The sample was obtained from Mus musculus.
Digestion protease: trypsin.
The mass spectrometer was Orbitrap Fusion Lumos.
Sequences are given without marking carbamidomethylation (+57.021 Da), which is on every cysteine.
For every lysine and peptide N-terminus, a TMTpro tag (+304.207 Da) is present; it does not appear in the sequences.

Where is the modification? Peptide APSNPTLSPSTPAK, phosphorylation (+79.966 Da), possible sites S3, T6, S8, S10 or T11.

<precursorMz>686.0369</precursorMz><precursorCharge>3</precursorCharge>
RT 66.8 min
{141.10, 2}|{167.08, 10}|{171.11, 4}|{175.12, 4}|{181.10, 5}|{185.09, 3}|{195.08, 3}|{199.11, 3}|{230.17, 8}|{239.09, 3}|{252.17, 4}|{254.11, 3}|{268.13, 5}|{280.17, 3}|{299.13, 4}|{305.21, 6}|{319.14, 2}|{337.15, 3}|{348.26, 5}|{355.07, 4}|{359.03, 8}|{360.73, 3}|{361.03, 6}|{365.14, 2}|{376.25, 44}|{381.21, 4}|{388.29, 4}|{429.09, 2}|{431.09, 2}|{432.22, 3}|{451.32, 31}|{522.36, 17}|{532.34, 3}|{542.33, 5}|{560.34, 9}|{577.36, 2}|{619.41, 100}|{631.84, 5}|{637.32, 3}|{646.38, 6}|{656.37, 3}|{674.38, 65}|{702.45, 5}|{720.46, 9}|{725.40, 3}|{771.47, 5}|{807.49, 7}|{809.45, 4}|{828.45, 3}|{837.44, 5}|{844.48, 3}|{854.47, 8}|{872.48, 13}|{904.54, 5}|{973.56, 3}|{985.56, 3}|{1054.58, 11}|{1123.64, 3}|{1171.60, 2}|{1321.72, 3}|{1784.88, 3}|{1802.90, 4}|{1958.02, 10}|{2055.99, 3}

The site is S8, that is, APSNPTLS[Phospho]PSTPAK. With the modification on S8 there is a fit to b6 at 872.48 and b7 at 985.56; with it on T6 there is not. Ion evidence (y5 at 807.49 and y6 at 904.54) fits S8, not S10. The evidence from y4 at 720.46, y5 at 807.49 and y6 at 904.54 fits S8 and not T11.

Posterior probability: 99%
Ion assignments:
167.08: internal PS-H2O
171.11: internal PT-CO
181.10: internal PT-H2O
185.09: internal PS
199.11: internal PT
299.13: internal PSN
305.21: tag ion
348.26: a1
360.73: y4^2
376.25: b1
451.32: y1
522.36: y2
532.34: a3
542.33: b3-H2O
560.34: b3
619.41: y3
646.38: a4
656.37: b4-H2O
674.38: b4
702.45: y4-H2O
720.46: y4
807.49: y5
844.48: a6
854.47: b6-H2O
872.48: b6
904.54: y6
973.56: y7-H3PO4
985.56: b7
1054.58: b8-H3PO4